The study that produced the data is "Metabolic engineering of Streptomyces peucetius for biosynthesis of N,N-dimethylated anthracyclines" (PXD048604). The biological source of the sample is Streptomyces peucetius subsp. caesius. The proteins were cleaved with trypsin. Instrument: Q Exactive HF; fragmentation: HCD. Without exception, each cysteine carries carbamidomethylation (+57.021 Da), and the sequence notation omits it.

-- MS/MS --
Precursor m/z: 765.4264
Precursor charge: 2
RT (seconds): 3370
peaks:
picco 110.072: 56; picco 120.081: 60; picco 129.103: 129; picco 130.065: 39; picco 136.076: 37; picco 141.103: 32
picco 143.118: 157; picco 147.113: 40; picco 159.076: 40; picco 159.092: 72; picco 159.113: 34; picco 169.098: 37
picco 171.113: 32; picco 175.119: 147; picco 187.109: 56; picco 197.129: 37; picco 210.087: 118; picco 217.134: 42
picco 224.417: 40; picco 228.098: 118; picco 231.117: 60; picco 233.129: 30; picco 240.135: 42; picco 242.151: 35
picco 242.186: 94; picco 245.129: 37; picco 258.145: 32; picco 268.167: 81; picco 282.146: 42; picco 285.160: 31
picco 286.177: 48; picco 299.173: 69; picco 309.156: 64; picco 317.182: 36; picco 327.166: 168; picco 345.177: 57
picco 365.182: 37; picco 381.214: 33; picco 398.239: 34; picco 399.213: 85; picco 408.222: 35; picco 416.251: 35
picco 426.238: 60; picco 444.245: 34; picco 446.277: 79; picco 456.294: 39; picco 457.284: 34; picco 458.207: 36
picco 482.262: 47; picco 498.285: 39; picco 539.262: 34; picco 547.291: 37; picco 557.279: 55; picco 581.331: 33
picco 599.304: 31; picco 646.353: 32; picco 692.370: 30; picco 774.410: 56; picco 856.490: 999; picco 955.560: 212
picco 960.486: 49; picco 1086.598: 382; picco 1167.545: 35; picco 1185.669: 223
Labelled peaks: int. AV-CO 143.118, b2 159.076, int. SV-CO 159.113, int. SV-H2O 169.098, int. AV 171.113, y1 175.119, int. SV 187.109, int. VP 197.129, b3-H2O 228.098, int. VM 231.117, int. SVV-H2O 268.167, int. SVV 286.177, a4 317.182, b4-H2O 327.166, b4 345.177, a5 416.251, b5-H2O 426.238, b5 444.245, y4 446.277, int. PLAEA 482.262, b6-H2O 557.279, int. PLAEAV 581.331, y6 646.353, y8 856.490, y9 955.560, y10 1086.598, y11 1185.669
Rank 1: GTSVVMVPLAEAVTR (prob. 0.99)
Chemical formula: C66H116N18O21S
Intensity explained: 65%
Order not shown by the fragments: G1-T2, S3-V4, P8-L9, A10-E11, A12-T14